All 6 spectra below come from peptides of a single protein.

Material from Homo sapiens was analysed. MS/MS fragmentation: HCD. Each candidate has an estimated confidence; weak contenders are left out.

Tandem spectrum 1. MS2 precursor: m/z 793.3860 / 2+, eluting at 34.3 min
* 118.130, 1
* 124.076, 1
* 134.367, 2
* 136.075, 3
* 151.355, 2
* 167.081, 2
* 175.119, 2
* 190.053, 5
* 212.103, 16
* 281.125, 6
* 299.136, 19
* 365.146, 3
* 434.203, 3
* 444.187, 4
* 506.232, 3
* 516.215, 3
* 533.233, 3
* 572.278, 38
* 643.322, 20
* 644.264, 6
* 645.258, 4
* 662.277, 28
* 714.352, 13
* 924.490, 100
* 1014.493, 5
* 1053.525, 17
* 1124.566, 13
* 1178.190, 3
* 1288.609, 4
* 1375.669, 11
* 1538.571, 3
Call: PNSYAEPLAAPGGGER
Est. probability: 0.99
Peak annotations:
- y1, 175.12
- y6, 572.28
- y7, 643.32
- y8, 714.35
- y10, 924.49
- y11, 1053.53
- y12, 1124.57
- b2, 212.10
- b3, 299.14
- b5, 533.23
- b6, 662.28
- b10, 1014.49
- b3-18, 281.13
- b4-18, 444.19
- b5-17, 516.22
- b6-18, 644.26
- b6-17, 645.26
- int NSY, 365.15
- imm(Y), 136.08

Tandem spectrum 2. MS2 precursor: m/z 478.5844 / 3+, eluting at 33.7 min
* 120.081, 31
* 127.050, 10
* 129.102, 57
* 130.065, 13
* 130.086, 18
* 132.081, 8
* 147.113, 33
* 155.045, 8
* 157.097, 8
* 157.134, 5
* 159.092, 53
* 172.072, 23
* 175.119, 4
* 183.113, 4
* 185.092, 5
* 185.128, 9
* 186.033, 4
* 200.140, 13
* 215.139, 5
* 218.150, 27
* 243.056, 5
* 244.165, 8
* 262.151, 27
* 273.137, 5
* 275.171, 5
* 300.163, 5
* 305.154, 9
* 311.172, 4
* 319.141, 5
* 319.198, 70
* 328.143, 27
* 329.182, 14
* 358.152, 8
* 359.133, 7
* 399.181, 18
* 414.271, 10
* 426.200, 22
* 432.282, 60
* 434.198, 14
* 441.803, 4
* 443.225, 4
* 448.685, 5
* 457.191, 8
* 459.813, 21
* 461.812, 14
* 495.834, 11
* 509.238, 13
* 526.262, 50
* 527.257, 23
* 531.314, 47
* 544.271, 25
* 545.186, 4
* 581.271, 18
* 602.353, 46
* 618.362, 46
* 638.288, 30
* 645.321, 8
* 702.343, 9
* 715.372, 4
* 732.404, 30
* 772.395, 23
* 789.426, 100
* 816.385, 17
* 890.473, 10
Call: KAENTTGNWLTAK
Est. probability: 0.99
Peak annotations:
- y1, 147.11
- y2, 218.15
- y3, 319.20
- y4, 432.28
- y5, 618.36
- y6, 732.40
- y7, 789.43
- y8, 890.47
- b2, 200.14
- b3, 329.18
- b4, 443.23
- b5, 544.27
- b6, 645.32
- b7, 702.34
- b8, 816.39
- y1-18, 129.10
- y1-17, 130.09
- y4-18, 414.27
- y6-17, 715.37
- y7-17, 772.40
- b2-17, 183.11
- b3-18, 311.17
- b4-17, 426.20
- b5-18, 526.26
- int GN, 172.07
- int LT, 215.14
- int GNW, 358.15
- imm(W), 159.09

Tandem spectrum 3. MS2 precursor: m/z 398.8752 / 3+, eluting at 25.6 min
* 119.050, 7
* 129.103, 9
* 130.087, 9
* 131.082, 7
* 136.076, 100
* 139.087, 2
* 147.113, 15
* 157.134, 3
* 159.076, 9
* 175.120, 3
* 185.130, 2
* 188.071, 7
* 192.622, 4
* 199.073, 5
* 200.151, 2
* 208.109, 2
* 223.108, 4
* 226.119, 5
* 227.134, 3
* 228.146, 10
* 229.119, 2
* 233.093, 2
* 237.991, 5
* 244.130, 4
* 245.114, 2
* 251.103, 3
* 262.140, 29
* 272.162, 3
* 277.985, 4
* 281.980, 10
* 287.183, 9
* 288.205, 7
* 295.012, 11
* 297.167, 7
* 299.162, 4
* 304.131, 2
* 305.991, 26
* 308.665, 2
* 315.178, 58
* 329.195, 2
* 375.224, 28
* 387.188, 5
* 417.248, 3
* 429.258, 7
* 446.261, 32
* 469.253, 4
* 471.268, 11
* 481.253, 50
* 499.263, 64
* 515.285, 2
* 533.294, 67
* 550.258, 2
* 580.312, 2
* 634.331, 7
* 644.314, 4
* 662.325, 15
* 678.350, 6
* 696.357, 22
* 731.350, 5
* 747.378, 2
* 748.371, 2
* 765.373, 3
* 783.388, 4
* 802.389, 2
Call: RASPSYSALDK
Est. probability: 0.99
Peak annotations:
- y1, 147.11
- y2, 262.14
- y3, 375.22
- y4, 446.26
- y5, 533.29
- y6, 696.36
- y7, 783.39
- b2, 228.15
- b3, 315.18
- b5, 499.26
- b6, 662.33
- y1-18, 129.10
- y1-17, 130.09
- y2-18, 244.13
- y2-17, 245.11
- y5-18, 515.29
- y6-18, 678.35
- y7-18, 765.37
- b3-18, 297.17
- b5-18, 481.25
- b6-18, 644.31
- b7-18, 731.35
- b8-18, 802.39
- a2, 200.15
- a3, 287.18
- a5, 471.27
- a6, 634.33
- int AS-28, 131.08
- int AL-28, 157.13
- int AS, 159.08
- int AL, 185.13
- int SY-28, 223.11
- int LD, 229.12
- int SY-18, 233.09
- int SY, 251.10
- int SAL, 272.16
- int SALD, 387.19
- imm(Y), 136.08

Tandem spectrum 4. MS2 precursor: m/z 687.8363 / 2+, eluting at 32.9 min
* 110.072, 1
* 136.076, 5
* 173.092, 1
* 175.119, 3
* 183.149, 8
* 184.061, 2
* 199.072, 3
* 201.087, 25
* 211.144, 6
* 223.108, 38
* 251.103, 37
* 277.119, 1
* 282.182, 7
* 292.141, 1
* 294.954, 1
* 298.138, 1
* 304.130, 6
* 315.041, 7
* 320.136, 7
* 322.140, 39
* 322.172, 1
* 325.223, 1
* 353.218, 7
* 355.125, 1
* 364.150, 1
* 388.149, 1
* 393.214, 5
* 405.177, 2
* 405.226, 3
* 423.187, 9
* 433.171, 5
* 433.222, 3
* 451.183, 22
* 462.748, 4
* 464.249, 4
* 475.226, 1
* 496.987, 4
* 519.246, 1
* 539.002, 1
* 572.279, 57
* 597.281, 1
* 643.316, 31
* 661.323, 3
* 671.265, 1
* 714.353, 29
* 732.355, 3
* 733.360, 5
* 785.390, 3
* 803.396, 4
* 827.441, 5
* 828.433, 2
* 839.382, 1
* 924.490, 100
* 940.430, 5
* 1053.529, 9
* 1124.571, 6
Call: SYAEPLAAPGGGER
Est. probability: 0.99
Peak annotations:
- y1, 175.12
- y5, 475.23
- y6, 572.28
- y7, 643.32
- y8, 714.35
- y9, 827.44
- y10, 924.49
- y10^2+, 462.75
- y11, 1053.53
- y12, 1124.57
- b2, 251.10
- b3, 322.14
- b4, 451.18
- b6, 661.32
- b7, 732.36
- b8, 803.40
- b3-18, 304.13
- b4-18, 433.17
- b8-18, 785.39
- a2, 223.11
- a4, 423.19
- int AE-28, 173.09
- int PL-28, 183.15
- int AE, 201.09
- int PL, 211.14
- int PLA, 282.18
- int AEP, 298.14
- int PLAA, 353.22
- int YAE, 364.15
- imm(Y), 136.08

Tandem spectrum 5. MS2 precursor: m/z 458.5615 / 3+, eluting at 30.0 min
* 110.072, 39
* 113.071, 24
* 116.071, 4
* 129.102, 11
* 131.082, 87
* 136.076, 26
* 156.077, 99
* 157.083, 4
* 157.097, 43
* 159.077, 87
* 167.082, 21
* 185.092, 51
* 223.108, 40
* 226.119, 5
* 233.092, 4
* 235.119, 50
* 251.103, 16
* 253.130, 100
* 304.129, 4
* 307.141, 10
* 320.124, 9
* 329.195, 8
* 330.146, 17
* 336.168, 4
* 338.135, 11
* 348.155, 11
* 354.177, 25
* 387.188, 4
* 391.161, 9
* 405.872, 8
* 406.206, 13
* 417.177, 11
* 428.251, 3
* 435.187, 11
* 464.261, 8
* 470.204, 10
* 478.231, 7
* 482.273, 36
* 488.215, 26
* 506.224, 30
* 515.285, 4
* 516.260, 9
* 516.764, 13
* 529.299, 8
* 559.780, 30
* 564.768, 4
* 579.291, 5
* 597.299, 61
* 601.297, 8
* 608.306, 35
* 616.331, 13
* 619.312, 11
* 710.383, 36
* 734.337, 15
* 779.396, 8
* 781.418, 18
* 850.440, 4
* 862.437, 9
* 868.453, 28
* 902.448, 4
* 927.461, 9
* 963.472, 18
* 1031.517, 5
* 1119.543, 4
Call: ASPSYSALDKTPH
Est. probability: 0.99
Peak annotations:
- y1, 156.08
- y2, 253.13
- y3, 354.18
- y4, 482.27
- y5, 597.30
- y6, 710.38
- y7, 781.42
- y8, 868.45
- y9, 1031.52
- y9^2+, 516.26
- y10^2+, 559.78
- y11^2+, 608.31
- y11^3+, 405.87
- b2, 159.08
- b5, 506.22
- y2-18, 235.12
- y3-18, 336.17
- y4-18, 464.26
- y5-18, 579.29
- y8-18, 850.44
- b5-18, 488.22
- b12-17^2+, 601.30
- a2, 131.08
- a5, 478.23
- int SP-28, 157.10
- int SP-18, 167.08
- int SP, 185.09
- int SY-28, 223.11
- int SY-18, 233.09
- int SY, 251.10
- int SYS-18, 320.12
- int PSY-18, 330.15
- int SYS, 338.14
- int PSY, 348.16
- int SALD, 387.19
- int ALDK, 428.25
- int SPSY, 435.19
- int PSYSAL, 619.31
- imm(H), 110.07
- imm(Y), 136.08

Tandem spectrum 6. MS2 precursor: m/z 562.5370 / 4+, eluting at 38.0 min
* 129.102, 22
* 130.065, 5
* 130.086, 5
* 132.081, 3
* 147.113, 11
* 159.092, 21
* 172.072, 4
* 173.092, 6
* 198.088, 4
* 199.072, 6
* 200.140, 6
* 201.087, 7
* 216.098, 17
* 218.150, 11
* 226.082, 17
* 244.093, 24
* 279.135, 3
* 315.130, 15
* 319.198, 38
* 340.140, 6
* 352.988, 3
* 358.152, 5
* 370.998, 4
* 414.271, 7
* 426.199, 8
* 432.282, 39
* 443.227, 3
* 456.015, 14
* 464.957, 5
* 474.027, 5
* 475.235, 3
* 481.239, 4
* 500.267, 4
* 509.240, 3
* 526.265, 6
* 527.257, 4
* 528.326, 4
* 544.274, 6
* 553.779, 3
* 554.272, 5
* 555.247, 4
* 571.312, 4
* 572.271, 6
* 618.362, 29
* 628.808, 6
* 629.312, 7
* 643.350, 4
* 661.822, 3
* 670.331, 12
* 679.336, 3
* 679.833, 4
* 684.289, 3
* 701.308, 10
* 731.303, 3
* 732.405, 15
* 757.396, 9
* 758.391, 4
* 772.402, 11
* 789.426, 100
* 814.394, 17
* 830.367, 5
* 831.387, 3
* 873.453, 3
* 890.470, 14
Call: NEAKEEIKAENTTGNWLTAK
Est. probability: 0.99
Peak annotations:
- y1, 147.11
- y2, 218.15
- y3, 319.20
- y4, 432.28
- y5, 618.36
- y6, 732.41
- y7, 789.43
- y8, 890.47
- b2, 244.09
- b3, 315.13
- b4, 443.23
- b5, 572.27
- b6, 701.31
- b7, 814.39
- b11^2+, 628.81
- b12^2+, 679.34
- y1-18, 129.10
- y1-17, 130.09
- y2-18, 200.14
- y4-18, 414.27
- y7-17, 772.40
- y8-17, 873.45
- b2-18, 226.08
- b4-17, 426.20
- b5-17, 555.25
- b6-17, 684.29
- b12-18^2+, 670.33
- a2, 216.10
- a5, 544.27
- int GN, 172.07
- int TA, 173.09
- int EA, 201.09
- int GNW, 358.15
- imm(W), 159.09
- b11^2+ isotope, 629.31
- b12^2+ isotope, 679.83

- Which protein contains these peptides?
  Homeobox protein Hox-C10 (HOXC10, Q9NYD6).

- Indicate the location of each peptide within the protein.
  PNSYAEPLAAPGGGER (9-24), SYAEPLAAPGGGER (11-24), RASPSYSALDK (150-160), ASPSYSALDKTPH (151-163), NEAKEEIKAENTTGNWLTAK (247-266), KAENTTGNWLTAK (254-266).

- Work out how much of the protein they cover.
  15% (50 of 342 residues).